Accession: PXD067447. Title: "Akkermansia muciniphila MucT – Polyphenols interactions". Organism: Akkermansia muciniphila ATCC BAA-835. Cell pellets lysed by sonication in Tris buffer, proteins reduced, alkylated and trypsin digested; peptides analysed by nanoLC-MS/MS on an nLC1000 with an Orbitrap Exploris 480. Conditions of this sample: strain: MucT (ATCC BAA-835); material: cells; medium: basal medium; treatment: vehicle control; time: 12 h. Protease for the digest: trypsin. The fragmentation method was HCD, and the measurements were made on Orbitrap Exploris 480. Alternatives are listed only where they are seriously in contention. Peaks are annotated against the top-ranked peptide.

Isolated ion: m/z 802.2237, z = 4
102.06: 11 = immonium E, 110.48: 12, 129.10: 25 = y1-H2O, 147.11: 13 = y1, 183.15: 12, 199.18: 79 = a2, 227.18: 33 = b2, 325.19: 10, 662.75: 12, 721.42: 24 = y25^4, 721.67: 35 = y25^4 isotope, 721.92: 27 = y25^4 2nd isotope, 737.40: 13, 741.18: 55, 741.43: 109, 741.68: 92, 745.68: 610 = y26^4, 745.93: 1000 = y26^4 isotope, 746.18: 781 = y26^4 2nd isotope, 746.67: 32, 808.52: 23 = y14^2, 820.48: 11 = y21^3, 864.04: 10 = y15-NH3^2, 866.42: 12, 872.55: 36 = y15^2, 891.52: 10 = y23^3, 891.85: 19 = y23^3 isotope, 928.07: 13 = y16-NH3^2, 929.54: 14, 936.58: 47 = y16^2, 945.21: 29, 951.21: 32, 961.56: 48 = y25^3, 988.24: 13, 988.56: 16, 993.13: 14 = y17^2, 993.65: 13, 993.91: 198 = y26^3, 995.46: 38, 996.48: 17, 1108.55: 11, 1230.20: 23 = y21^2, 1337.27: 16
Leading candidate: LLPPLNVSEEEIQQALAIIRRVLKTYAK, probability 0.90
Modifications: none
Theoretical neutral mass: 3204.8598 Da
Error: +1.8 ppm
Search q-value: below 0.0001
Species: Akkermansia muciniphila
Neutral mass: 3204.866 Da
Residues whose order the peaks leave open: P4-L5, N6-V7, S8-E11, A15-A27